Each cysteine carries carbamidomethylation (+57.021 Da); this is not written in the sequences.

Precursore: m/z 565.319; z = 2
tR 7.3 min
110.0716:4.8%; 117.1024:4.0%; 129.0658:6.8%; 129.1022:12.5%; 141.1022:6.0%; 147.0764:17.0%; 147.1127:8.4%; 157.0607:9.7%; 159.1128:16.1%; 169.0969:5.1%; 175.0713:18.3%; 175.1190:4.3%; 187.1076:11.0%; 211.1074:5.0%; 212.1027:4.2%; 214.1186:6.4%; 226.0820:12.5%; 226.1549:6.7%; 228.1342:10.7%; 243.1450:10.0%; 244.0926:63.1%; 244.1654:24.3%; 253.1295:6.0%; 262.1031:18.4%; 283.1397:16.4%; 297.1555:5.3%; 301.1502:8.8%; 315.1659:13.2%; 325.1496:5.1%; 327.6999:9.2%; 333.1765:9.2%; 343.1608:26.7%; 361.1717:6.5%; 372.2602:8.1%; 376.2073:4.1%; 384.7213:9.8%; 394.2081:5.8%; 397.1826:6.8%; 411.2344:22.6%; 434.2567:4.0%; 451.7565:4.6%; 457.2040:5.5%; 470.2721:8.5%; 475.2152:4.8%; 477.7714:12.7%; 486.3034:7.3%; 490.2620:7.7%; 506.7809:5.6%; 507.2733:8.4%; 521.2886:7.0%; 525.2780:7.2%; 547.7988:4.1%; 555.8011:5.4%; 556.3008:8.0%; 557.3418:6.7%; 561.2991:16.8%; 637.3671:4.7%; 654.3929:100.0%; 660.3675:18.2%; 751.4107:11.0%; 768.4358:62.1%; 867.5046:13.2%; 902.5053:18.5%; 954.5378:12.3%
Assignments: 147.1127 = y1+; 490.2620 = y6+; 561.2991 = y7+; 660.3675 = y8+; 902.5053 = y9+; 451.7565 = y9++; 228.1342 = b2+; 470.2721 = b3+; 129.1022 = y1-H2O+; 506.7809 = y10-H2O++; 507.2733 = y10-NH3++; 211.1074 = b2-NH3+
Call: VQK(gg)VAGGSAAK
ID confidence: 90%
PTMs: a diglycine remnant of ubiquitin on K3 | Molecular formula: C47H84N16O16 | Monoisotopic mass: 1128.6251 Da | Intensity explained: 15% | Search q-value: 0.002 | Protein match: Ribosomal protein l35 (A0A0F7SJZ7) | Location: 37-47 | Measured neutral mass: 1128.623 Da | Order not fixed by the main ion series: V1-Q2, G6-A10
Looks chimeric with: SSSVNPANKPK [z=2] - 175.0713 = b2+; 244.1654 = y2+; 262.1031 = b3+; 361.1717 = b4+; 372.2602 = y3+; 475.2152 = b5+; 486.3034 = y4+; 557.3418 = y5+; 654.3929 = y6+; 768.4358 = y7+; 867.5046 = y8+; 954.5378 = y9+

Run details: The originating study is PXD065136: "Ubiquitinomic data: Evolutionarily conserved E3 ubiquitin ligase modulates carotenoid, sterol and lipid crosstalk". Organism(s): Phaffia rhodozyma. Conditions of this sample: strain: CBS 6938; genotype: wild type; material: cells; time: 12 h culture; extract: K-ε-GG ubiquitin remnant peptide enrichment. Protease used: trypsin. MS2 spectra: HCD, acquired on Q Exactive HF-X.